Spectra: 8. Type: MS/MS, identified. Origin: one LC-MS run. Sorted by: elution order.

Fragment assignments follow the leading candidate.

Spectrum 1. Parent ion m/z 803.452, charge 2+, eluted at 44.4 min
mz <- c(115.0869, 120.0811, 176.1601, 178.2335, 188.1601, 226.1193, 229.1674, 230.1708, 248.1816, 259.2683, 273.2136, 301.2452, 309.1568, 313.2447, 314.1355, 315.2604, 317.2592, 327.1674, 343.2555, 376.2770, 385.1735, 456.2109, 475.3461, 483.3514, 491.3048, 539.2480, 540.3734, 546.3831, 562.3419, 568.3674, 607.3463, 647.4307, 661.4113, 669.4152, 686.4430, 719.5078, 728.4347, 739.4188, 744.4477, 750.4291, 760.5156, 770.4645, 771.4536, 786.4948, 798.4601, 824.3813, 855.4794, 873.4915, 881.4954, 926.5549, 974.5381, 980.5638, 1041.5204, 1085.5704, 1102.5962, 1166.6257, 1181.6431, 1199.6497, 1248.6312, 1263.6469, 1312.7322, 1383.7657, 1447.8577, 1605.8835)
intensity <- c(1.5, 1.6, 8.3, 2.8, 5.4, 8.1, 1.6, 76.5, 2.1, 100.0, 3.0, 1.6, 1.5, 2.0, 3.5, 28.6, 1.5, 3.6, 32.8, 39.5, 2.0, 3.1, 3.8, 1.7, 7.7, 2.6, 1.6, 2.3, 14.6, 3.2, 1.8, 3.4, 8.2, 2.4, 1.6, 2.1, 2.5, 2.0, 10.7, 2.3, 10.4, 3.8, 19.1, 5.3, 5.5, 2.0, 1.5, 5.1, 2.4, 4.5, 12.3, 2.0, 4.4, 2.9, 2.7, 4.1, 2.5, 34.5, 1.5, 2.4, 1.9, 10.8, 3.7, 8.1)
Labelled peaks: 376.2770 -> y1+ +K(tmt), 491.3048 -> y2+ +D, 562.3419 -> y3+ +A, 661.4113 -> y4+ +V, 1263.6469 -> y9+, 343.2555 -> b1+ +(tmt)-L, 568.3674 -> b3+ +PQ, 669.4152 -> b4+ +T, 798.4601 -> b5+ +E, 744.4477 -> y5-CH4SO+, 873.4915 -> y6-CH4SO+, 974.5381 -> y7-CH4SO+, 1102.5962 -> y8-CH4SO+, 1199.6497 -> y9-CH4SO+, 881.4954 -> b6-CH4SO+, 980.5638 -> b7-CH4SO+, 1166.6257 -> b9-CH4SO+, 315.2604 -> a1+, 540.3734 -> a3+, 770.4645 -> a5+, 771.4536 -> precursor-CH4SO++, 309.1568 -> PQT-H2O internal, 327.1674 -> PQT internal, 456.2109 -> PQTE internal, 230.1708 -> whole tag
Match: (tmt)-LPQTEM(ox)VADK(tmt), confident
Molecular formula: C64[13C]8H122N14[15N]2O22S
Share of listed intensity explained: 59%

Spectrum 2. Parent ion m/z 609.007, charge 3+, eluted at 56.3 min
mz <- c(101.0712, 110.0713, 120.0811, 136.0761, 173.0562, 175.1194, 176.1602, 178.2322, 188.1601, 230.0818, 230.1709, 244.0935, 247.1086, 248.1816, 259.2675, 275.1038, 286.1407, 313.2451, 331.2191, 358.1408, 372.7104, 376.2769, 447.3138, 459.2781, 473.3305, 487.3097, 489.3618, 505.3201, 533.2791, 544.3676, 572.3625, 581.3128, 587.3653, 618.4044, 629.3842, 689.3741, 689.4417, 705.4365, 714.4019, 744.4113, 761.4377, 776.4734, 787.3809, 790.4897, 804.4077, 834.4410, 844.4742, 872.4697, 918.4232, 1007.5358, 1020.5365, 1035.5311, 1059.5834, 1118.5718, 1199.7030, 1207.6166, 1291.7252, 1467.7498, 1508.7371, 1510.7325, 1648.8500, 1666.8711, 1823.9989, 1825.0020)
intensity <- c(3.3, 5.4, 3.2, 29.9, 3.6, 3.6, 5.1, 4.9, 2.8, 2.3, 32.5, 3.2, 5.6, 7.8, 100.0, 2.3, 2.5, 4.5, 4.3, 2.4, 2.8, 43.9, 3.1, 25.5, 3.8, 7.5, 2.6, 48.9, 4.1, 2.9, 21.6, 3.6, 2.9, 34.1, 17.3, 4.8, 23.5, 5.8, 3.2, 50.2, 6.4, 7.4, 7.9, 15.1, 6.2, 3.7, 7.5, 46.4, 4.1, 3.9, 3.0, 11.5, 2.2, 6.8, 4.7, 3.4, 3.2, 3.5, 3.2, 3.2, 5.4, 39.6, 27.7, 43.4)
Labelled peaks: 376.2769 -> y1+ +K(tmt), 505.3201 -> y2+ +E, 618.4044 -> y3+ +L, 689.4417 -> y4+ +A, 790.4897 -> y5+ +T, 331.2191 -> b1+ +(tmt)-T, 459.2781 -> b2+ +Q, 572.3625 -> b3+ +L, 629.3842 -> b4+ +G, 744.4113 -> b5+ +D, 872.4697 -> b6+ +Q, 1035.5311 -> b7+ +Y, 1207.6166 -> b9+ +TA, 487.3097 -> y2-H2O+, 1118.5718 -> b8-H2O+, 544.3676 -> a3+, 844.4742 -> a6+, 1007.5358 -> a7+, 173.0562 -> GD internal, 244.0935 -> DQ internal, 286.1407 -> LGD internal, 101.0712 -> immonium Q, 136.0761 -> immonium Y, 230.1709 -> whole tag
Match: (tmt)-TQLGDQYTALEK(tmt), confident
Molecular formula: C75[13C]8H135N17[15N]2O26
Share of listed intensity explained: 55%
Looks chimeric with: (tmt)-STDRDMIASLEK(tmt) [z=3] - 533.2791 -> b3+, 705.4365 -> y4+, 776.4734 -> y5+, 804.4077 -> b5+, 1291.7252 -> y9+

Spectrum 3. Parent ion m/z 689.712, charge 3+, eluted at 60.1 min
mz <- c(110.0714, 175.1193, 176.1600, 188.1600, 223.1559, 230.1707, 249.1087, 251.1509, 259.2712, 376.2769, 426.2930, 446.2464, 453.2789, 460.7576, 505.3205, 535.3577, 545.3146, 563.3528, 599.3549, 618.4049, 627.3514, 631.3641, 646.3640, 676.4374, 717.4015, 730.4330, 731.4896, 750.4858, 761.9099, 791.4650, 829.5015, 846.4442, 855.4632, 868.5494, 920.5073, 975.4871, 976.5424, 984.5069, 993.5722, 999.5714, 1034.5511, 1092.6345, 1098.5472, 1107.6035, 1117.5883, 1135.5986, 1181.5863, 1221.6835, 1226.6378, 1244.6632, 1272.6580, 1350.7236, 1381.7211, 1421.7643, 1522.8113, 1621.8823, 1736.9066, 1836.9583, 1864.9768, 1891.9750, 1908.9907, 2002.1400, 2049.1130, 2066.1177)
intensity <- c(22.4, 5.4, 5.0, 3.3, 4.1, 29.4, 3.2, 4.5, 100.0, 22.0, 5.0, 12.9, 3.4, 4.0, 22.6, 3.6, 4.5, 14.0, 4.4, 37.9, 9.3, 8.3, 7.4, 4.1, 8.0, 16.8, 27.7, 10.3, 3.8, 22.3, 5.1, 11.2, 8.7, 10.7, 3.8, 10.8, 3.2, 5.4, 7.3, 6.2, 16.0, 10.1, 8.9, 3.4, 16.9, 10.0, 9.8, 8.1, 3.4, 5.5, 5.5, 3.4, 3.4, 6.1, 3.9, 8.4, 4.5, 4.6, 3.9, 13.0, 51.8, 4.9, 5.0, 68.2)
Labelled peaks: 175.1193 -> y1+ +R, 750.4858 -> y4+ +AFK(tmt), 993.5722 -> y6+ +NE, 1092.6345 -> y7+ +V, 1221.6835 -> y8+ +E, 1350.7236 -> y9+ +E, 1421.7643 -> y10+ +A, 1522.8113 -> y11+ +T, 761.9099 -> y11++, 1621.8823 -> y12+ +V, 1736.9066 -> y13+ +D, 446.2464 -> b2+ +(tmt)-TD, 545.3146 -> b3+ +V, 646.3640 -> b4+ +T, 717.4015 -> b5+ +A, 846.4442 -> b6+ +E, 975.4871 -> b7+ +E, 976.5424 -> y6-NH3+, 230.1707 -> whole tag
Match: (tmt)-TDVTAEEVNEAFK(tmt)R, confident
Molecular formula: C84[13C]8H149N21[15N]2O30
Share of listed intensity explained: 20%

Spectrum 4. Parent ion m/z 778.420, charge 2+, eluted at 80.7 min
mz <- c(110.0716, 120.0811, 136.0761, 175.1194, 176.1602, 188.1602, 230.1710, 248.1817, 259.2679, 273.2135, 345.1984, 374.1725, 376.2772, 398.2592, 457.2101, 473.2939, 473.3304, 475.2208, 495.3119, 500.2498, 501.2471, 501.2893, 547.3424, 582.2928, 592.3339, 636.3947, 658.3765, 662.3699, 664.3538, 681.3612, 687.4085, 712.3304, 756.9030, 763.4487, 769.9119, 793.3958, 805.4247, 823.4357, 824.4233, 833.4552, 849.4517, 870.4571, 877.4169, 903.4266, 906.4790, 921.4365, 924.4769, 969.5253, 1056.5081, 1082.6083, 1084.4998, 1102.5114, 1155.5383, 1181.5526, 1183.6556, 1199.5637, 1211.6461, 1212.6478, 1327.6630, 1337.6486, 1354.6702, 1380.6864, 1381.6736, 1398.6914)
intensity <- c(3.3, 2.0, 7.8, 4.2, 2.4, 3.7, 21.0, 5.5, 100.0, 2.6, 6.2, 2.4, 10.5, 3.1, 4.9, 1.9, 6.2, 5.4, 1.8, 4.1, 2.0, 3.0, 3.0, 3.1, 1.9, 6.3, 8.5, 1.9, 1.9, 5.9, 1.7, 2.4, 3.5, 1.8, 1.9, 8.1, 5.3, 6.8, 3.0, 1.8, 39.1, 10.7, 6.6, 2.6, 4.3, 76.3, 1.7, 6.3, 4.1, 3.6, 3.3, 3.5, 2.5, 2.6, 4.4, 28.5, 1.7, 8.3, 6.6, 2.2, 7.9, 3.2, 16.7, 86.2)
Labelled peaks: 175.1194 -> y1+ +R, 763.4487 -> y6+, 1211.6461 -> y10+, 345.1984 -> b1+ +(tmt)-D, 501.2893 -> b3+ +GV, 664.3538 -> b4+ +Y, 793.3958 -> b5+ +E, 906.4790 -> b6+ +L, 473.2939 -> a3+, 769.9119 -> precursor-NH3++, 136.0761 -> immonium Y, 230.1710 -> whole tag
Match: (tmt)-DGVYELLAYQR, probable
Molecular formula: C68[13C]4H111N16[15N]O21
Share of listed intensity explained: 11%

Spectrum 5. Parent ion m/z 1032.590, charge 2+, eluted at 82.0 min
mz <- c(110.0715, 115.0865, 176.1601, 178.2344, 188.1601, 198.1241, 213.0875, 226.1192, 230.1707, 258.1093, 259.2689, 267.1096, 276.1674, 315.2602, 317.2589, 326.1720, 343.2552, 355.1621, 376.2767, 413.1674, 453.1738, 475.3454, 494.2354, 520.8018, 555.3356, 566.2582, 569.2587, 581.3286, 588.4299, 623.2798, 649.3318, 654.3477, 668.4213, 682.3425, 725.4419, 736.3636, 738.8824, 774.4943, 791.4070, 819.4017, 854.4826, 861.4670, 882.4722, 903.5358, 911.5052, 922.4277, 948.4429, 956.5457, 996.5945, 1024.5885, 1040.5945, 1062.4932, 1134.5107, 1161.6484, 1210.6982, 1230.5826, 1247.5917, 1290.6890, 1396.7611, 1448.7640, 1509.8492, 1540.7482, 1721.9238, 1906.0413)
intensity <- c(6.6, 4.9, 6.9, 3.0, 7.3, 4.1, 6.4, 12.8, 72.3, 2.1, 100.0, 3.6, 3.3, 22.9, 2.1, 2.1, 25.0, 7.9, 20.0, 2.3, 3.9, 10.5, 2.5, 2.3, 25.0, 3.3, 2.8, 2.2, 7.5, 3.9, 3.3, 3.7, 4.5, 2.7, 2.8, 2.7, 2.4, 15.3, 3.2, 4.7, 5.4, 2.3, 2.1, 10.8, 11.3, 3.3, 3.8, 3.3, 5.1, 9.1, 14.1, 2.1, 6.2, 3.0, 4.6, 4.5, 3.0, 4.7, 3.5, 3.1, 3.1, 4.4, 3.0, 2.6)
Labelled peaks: 376.2767 -> y1+ +K(tmt), 475.3454 -> y2+ +V, 588.4299 -> y3+ +I, 774.4943 -> y5+ +GE, 903.5358 -> y6+ +E, 1040.5945 -> y7+ +H, 520.8018 -> y7++, 1210.6982 -> y9+ +GI, 1396.7611 -> y11+ +GE, 1509.8492 -> y12+ +I, 1721.9238 -> y14+ +PD, 861.4670 -> y14++, 343.2552 -> b1+ +(tmt)-L, 555.3356 -> b3+ +PD, 668.4213 -> b4+ +I, 725.4419 -> b5+ +G, 854.4826 -> b6+ +E, 911.5052 -> b7+ +G, 1024.5885 -> b8+ +I, 1161.6484 -> b9+ +H, 581.3286 -> b9++, 1290.6890 -> b10+ +E, 738.8824 -> b12++ +GE, 315.2602 -> a1+, 996.5945 -> a8+, 213.0875 -> PD internal, 267.1096 -> HE internal, 326.1720 -> PDI internal, 453.1738 -> HEGE internal, 569.2587 -> PDIGEG internal, 110.0715 -> immonium H, 230.1707 -> whole tag
Match: (tmt)-LPDIGEGIHEGEIVK(tmt), confident
Molecular formula: C87[13C]8H156N20[15N]2O28
Share of listed intensity explained: 59%

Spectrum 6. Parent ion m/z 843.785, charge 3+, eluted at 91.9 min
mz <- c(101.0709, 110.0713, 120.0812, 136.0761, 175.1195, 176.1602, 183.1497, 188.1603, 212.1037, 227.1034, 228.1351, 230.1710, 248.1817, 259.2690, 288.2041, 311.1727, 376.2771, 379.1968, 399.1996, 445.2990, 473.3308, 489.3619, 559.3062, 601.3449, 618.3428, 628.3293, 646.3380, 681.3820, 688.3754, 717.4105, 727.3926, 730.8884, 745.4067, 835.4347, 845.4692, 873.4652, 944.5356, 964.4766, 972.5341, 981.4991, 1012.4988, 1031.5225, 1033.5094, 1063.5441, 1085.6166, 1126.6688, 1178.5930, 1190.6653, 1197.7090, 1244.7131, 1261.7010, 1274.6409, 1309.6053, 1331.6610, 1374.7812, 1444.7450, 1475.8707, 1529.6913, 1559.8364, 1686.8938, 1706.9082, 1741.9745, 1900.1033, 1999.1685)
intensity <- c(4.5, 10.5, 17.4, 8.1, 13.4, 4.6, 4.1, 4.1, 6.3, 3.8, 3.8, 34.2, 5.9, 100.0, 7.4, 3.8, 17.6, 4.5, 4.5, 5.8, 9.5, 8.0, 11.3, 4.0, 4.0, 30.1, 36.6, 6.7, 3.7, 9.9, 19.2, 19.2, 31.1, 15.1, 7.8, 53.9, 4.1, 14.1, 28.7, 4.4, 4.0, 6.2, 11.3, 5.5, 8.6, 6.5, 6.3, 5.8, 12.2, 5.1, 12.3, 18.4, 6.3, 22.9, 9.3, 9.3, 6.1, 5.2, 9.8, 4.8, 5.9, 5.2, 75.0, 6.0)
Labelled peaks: 175.1195 -> y1+ +R, 288.2041 -> y2+ +L, 835.4347 -> y7+, 964.4766 -> y8+ +E, 1063.5441 -> y9+ +V, 1274.6409 -> y11+ +PN, 1331.6610 -> y12+ +G, 1444.7450 -> y13+ +I, 559.3062 -> b4+, 646.3380 -> b5+ +S, 745.4067 -> b6+ +V, 873.4652 -> b7+ +Q, 972.5341 -> b8+ +V, 1085.6166 -> b9+ +I, 628.3293 -> b5-H2O+, 727.3926 -> b6-H2O+, 618.3428 -> a5+, 717.4105 -> a6+, 845.4692 -> a7+, 944.5356 -> a8+, 212.1037 -> PN internal, 228.1351 -> VQ internal, 311.1727 -> PNV internal, 101.0709 -> immonium Q, 120.0812 -> immonium F, 230.1710 -> whole tag
Match: (tmt)-SGGQSVQVIIGPNVEFAAEELR, confident
Molecular formula: C108[13C]4H182N29[15N]O36
Share of listed intensity explained: 49%

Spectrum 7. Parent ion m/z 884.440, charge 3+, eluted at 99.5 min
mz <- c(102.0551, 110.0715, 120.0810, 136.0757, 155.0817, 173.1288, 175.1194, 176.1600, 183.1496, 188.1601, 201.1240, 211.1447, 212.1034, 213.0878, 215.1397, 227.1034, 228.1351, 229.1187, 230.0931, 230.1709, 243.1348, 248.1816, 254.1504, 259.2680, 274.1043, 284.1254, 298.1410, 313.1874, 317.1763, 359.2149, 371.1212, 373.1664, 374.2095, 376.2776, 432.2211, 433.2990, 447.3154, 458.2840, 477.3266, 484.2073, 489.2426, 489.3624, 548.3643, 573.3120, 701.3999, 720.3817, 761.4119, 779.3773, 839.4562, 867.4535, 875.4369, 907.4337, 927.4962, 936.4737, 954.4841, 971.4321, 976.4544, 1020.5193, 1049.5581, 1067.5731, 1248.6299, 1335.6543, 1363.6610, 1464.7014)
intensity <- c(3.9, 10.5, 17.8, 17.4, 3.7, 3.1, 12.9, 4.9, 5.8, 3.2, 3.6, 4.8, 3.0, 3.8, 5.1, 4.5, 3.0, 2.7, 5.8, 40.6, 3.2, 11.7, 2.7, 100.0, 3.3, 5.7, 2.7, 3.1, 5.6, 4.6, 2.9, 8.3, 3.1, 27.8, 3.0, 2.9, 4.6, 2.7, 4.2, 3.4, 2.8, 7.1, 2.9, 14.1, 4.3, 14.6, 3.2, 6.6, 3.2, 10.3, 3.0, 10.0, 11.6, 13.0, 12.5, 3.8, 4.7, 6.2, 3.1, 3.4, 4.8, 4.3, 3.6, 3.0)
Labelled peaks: 175.1194 -> y1+ +R, 432.2211 -> y4+ +AAD, 971.4321 -> y8+, 359.2149 -> b1+ +(tmt)-E, 458.2840 -> b2+ +V, 573.3120 -> b3+ +D, 720.3817 -> b4+ +F, 867.4535 -> b5+ +F, 954.4841 -> b6+ +S, 1067.5731 -> b7+ +I, 779.3773 -> y7-CH4SO+, 907.4337 -> y8-CH4SO+, 1020.5193 -> y9-CH4SO+, 1248.6299 -> y11-CH4SO+, 936.4737 -> b6-H2O+, 1049.5581 -> b7-H2O+, 839.4562 -> a5+, 102.0551 -> immonium E, 120.0810 -> immonium F, 136.0757 -> immonium Y, 230.1709 -> whole tag
Match: (tmt)-EVDFFSIGTNDLIQYTM(ox)AADR, probable
Molecular formula: C114[13C]4H180N27[15N]O39S
Share of listed intensity explained: 40%

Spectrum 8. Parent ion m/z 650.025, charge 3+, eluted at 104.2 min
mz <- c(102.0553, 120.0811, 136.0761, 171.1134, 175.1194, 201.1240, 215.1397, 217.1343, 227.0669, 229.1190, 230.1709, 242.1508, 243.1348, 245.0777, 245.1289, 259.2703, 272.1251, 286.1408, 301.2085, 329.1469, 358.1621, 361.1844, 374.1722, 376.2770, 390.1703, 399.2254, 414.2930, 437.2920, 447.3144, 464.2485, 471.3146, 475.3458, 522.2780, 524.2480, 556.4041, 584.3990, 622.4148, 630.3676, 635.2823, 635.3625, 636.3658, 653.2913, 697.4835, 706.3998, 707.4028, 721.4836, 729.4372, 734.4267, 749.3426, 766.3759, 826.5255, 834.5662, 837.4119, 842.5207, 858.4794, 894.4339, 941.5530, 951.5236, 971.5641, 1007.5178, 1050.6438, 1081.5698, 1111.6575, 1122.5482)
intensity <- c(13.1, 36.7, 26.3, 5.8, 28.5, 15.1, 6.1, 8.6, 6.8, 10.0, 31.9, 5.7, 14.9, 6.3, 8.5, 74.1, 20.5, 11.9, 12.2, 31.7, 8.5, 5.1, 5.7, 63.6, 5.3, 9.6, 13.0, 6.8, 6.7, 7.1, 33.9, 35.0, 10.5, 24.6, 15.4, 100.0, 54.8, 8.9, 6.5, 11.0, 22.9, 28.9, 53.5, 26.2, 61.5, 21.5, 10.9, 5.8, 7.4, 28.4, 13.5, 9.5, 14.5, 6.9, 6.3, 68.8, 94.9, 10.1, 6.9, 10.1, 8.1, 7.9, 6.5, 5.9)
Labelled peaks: 175.1194 -> y1+ +R, 361.1844 -> y3+ +AD, 524.2480 -> y4+ +Y, 653.2913 -> y5+ +E, 766.3759 -> y6+ +I, 837.4119 -> y7+ +A, 894.4339 -> y8+ +G, 1007.5178 -> y9+ +L, 1122.5482 -> y10+ +D, 301.2085 -> b1+ +(tmt)-A, 414.2930 -> b2+ +I, 471.3146 -> b3+ +G, 584.3990 -> b4+ +L, 697.4835 -> b5+ +L, 826.5255 -> b6+ +E, 941.5530 -> b7+ +D, 1111.6575 -> b9+ +LG, 635.2823 -> y5-H2O+, 749.3426 -> y6-NH3+, 556.4041 -> a4+, 171.1134 -> IG internal, 201.1240 -> DL-CO internal, 215.1397 -> LE-CO internal, 227.0669 -> ED-H2O internal, 229.1190 -> DL internal, 242.1508 -> LGA internal, 243.1348 -> LE internal, 245.0777 -> ED internal, 286.1408 -> DLG internal, 358.1621 -> LED internal, 102.0553 -> immonium E, 136.0761 -> immonium Y, 230.1709 -> whole tag
Match: (tmt)-AIGLLEDLGAIEYADR, confident
Molecular formula: C84[13C]4H143N20[15N]O28
Share of listed intensity explained: 55%

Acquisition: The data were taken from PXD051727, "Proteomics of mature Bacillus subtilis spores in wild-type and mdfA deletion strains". Source organism: Bacillus subtilis PY79. Recorded for this sample: strain: PY79; material: mature spores; extract: high pH reversed-phase peptide fraction; fraction: 3. Enzyme used for proteolysis: trypsin. Measured on Orbitrap Fusion.